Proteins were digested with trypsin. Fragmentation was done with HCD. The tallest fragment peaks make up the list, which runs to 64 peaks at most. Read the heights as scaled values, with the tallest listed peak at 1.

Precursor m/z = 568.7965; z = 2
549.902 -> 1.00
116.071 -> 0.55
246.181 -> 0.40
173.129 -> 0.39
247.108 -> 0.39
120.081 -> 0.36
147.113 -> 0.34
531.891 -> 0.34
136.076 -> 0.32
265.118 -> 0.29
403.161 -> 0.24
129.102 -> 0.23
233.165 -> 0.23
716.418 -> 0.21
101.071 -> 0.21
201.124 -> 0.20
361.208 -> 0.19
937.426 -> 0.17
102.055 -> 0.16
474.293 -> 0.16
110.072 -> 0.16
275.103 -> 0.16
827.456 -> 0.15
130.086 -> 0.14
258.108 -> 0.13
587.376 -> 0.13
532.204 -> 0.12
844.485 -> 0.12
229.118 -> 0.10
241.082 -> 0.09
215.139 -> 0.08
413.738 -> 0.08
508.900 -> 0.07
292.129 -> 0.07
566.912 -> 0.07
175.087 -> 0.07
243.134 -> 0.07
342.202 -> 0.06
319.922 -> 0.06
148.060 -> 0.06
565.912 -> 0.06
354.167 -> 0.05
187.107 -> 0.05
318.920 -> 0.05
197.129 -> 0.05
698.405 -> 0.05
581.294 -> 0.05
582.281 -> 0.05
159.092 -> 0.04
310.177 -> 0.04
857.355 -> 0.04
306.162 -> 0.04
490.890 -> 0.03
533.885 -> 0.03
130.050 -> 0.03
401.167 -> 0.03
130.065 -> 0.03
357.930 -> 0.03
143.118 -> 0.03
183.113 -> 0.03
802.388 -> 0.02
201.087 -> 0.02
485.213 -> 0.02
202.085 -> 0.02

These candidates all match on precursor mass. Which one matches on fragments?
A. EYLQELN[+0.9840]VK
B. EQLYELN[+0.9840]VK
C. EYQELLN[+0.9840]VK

Pick C, EYQELLN[+0.9840]VK. Matches (b and y ions) = 5 for A, 5 for B and 7 for C.

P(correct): 99%
Labelled peaks:
  147.113 y1
  246.181 y2
  361.208 y3
  474.293 y4
  587.376 y5
  716.418 y6
  844.485 y7
  129.102 y1-H2O
  130.086 y1-NH3
  698.405 y6-H2O
  827.456 y7-NH3
  413.738 y7-H2O 2+
  275.103 b2-H2O
  403.161 b3-H2O
  532.204 b4-H2O
  102.055 a1
  265.118 a2
  342.202 int. LLN[+0.9840]
  101.071 Q immonium
  136.076 Y immonium